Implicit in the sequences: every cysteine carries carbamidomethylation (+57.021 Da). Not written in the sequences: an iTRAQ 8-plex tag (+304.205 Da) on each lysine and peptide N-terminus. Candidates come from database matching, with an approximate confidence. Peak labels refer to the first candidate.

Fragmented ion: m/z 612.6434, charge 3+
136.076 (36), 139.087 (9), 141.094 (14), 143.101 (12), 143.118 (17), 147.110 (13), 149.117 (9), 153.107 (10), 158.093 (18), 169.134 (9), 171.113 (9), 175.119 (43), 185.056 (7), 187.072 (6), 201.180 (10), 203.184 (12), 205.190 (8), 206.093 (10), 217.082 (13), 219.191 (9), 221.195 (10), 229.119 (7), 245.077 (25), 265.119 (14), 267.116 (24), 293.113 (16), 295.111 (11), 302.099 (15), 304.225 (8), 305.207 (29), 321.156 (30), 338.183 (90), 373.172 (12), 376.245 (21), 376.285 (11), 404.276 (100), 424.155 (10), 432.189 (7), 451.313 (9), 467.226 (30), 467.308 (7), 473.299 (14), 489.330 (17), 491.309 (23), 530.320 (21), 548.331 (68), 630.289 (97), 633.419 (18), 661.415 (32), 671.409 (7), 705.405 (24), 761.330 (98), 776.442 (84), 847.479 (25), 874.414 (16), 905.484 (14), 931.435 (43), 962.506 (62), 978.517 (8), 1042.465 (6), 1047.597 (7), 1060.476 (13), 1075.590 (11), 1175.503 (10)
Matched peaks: 175.119 y1; 338.183 y2; 467.226 y3; 630.289 y4; 761.330 y5; 874.414 y6; 931.435 y7; 1060.476 y8; 1175.503 y9; 404.276 b1; 491.309 b2; 548.331 b3; 661.415 b4; 776.442 b5; 905.484 b6; 962.506 b7; 1075.590 b8; 158.093 y1-NH3; 321.156 y2-NH3; 1042.465 y8-H2O; 473.299 b2-H2O; 530.320 b3-H2O; 376.285 a1; 633.419 a4; 1047.597 a8; 143.118 internal GL-CO; 171.113 internal GL; 187.072 internal EG; 217.082 internal DE-CO; 229.119 internal LD; 245.077 internal DE; 265.119 internal YE-CO; 267.116 internal MY-CO; 293.113 internal YE; 295.111 internal MY; 302.099 internal DEG; 373.172 internal SGLD; 424.155 internal MYE; 136.076 Imm-Y
Ranking:
* VSGLDEGLMYEYR [secure, 99%]
Mods: only the fixed ones
Chemical formula: C74[13C]7H126N19[15N]O26S
Error: +0.3 ppm
Cleavages seen: 12 of 12
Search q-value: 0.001
Measured neutral mass: 1834.908 Da

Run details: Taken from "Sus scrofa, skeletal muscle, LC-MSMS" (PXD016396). Material from Sus scrofa domesticus was analysed. Sample details: run type: fraction series; strain: Duroc x Landrace x Large White crossbred; material: longissimus dorsi skeletal muscle; multiplexed diets: control (1.31% lysine), lysine deficiency (0.83% lysine), lysine rescue, pooled reference; fraction: 12. The peptides result from digestion with trypsin. Mass spectrometer Orbitrap Fusion, fragmentation HCD.